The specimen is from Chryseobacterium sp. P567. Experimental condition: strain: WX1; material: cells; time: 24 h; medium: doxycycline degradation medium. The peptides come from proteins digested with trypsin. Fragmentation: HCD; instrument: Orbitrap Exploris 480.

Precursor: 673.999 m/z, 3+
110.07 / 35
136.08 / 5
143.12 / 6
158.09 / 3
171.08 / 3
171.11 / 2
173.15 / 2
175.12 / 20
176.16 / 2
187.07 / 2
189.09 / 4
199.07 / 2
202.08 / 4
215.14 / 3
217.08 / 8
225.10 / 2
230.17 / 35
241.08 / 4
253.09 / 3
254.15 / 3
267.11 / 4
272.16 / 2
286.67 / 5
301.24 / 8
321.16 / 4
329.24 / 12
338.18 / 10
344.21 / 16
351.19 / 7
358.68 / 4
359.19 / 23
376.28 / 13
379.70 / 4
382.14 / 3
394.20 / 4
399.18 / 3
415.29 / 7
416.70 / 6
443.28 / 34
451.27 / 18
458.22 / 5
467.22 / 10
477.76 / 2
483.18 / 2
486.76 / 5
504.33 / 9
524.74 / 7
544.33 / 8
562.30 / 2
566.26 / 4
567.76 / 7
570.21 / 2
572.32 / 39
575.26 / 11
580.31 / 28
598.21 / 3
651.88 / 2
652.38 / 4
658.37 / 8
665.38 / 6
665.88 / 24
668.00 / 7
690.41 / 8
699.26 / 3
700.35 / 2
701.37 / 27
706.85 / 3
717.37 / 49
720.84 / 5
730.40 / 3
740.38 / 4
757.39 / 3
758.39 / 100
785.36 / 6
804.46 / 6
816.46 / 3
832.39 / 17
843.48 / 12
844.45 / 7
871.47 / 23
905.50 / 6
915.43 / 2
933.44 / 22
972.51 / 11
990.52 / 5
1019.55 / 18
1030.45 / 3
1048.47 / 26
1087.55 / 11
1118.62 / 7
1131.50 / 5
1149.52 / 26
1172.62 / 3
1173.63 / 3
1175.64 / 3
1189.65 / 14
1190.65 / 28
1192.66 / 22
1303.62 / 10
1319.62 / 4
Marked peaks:
  175.12 y1
  338.18 y2
  451.27 y3
  580.31 y4
  717.37 y5
  359.19 y5^2+
  832.39 y6
  416.70 y6^2+
  933.44 y7
  467.22 y7^2+
  1048.47 y8
  524.74 y8^2+
  1149.52 y9
  575.26 y9^2+
  1319.62 y11
  344.21 b1
  443.28 b2
  572.32 b3
  701.37 b4
  758.39 b5
  871.47 b6
  972.51 b7
  1087.55 b8
  1303.62 b10
  720.84 b11^2+
  785.36 b12^2+
  158.09 y1-NH3
  321.16 y2-NH3
  562.30 y4-H2O
  700.35 y5-NH3
  915.43 y7-H2O
  458.22 y7-H2O^2+
  1131.50 y9-H2O
  566.26 y9-H2O^2+
  740.38 b5-H2O
  415.29 a2
  544.33 a3
  730.40 a5
  843.48 a6
  668.00 p-H2O^3+
  143.12 GL-CO internal
  171.11 GL internal
  187.07 EG internal
  189.09 TD-CO internal
  199.07 TD-H2O internal
  215.14 LT internal
  217.08 TD internal
  225.10 DH-CO internal
  253.09 DH internal
  254.15 GLT-H2O internal
  267.11 HE internal
  272.16 GLT internal
  382.14 DHE internal
  483.18 TDHE internal
  110.07 imm. H
  136.08 imm. Y
  230.17 cleaved tag
Call: (tmt)-NVEEGLTDTDHEIYR (near certain, 99%)
Modified residues: a TMT 6/10/11-plex tag on the N-terminus
Elemental formula: C83[13C]4H135N22[15N]O32
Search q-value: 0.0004
Protein: GTPase Der (der, A0A3G5Z0D3)